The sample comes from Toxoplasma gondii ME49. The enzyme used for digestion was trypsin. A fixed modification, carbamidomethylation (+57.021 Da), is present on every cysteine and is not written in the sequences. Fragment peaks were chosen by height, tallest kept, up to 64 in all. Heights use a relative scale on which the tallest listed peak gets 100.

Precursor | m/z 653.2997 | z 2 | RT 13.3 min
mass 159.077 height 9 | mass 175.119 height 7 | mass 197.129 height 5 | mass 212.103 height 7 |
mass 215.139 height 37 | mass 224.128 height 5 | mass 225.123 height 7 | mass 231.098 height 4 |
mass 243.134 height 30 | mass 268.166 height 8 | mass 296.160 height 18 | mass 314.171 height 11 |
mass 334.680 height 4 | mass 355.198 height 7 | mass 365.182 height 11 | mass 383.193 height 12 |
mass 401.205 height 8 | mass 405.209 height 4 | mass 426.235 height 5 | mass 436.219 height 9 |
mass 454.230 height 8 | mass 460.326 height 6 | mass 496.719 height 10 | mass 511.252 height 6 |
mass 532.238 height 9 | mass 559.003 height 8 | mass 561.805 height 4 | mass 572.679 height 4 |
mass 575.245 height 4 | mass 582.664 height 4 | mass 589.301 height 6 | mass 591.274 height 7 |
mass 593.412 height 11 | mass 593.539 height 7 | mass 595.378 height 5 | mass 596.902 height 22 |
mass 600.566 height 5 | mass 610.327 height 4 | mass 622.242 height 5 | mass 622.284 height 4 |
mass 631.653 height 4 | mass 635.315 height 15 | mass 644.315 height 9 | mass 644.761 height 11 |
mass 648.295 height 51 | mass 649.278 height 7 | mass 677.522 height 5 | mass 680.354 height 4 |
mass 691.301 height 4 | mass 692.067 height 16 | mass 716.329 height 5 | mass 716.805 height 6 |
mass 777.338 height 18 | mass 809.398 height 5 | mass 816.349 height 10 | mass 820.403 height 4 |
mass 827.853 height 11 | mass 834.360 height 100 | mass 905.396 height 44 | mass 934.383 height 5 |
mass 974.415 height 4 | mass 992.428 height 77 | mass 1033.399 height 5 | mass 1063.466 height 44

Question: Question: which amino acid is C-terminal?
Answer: R, arginine.

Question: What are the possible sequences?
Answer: ELASAGEGGETER, probability 99%

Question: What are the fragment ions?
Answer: 159.077: internal AS; 175.119: y1; 215.139: a2; 225.123: b2-H2O; 231.098: internal ET; 243.134: b2; 296.160: b3-H2O; 314.171: b3; 383.193: b4-H2O; 401.205: b4; 405.209: y3; 454.230: b5-H2O; 496.719: y10^2; 511.252: b6-H2O; 532.238: y11^2; 591.274: y5; 648.295: y6; 777.338: y7; 816.349: y8-H2O; 834.360: y8; 905.396: y9; 974.415: y10-H2O; 992.428: y10; 1063.466: y11

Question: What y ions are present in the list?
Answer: y1, y3, y5, y6, y7, y8, y9, y10 and y11.

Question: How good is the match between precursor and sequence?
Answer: The theoretical value, m/z 653.2995, yields a relative error of +0.3 ppm.

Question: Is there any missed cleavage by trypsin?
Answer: It has none.

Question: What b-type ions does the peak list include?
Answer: b2, b3 and b4.